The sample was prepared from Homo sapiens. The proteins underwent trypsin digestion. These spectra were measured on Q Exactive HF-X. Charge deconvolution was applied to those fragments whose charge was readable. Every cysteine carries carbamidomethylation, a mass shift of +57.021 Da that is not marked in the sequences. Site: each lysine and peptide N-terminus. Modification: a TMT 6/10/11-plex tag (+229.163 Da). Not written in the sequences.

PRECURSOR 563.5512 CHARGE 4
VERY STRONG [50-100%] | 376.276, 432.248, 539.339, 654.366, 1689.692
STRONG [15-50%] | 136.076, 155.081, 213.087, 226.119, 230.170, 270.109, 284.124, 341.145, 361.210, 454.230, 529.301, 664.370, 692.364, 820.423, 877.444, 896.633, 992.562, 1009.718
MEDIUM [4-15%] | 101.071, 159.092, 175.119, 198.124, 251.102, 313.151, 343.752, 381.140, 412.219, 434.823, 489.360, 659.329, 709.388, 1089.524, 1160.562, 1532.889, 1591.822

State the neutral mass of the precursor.
Neutral mass: 2250.176 Da; formula: (m/z − 1.00728) × 4.

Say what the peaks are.
101.071 Q immonium, 136.076 Y immonium, 155.081 int. GP, 213.087 int. PD, 226.119 int. PGA, 230.170 whole tag, 270.109 int. GPD, 284.124 int. PDA, 341.145 int. GPDA, 361.210 b1, 376.276 y1, 432.248 b2, 454.230 int. PGALD, 529.301 b3, 539.339 y2, 654.366 y3, 664.370 a4, 692.364 b4, 820.423 b5, 877.444 b6, 992.562 y7, 1089.524 b8, 1160.562 b9

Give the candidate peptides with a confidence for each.
MAPYQGPDAVPGALDYK
Certainty: confident

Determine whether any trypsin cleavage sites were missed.
No, none.

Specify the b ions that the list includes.
b1, b2, b3, b4, b5, b6, b8 and b9.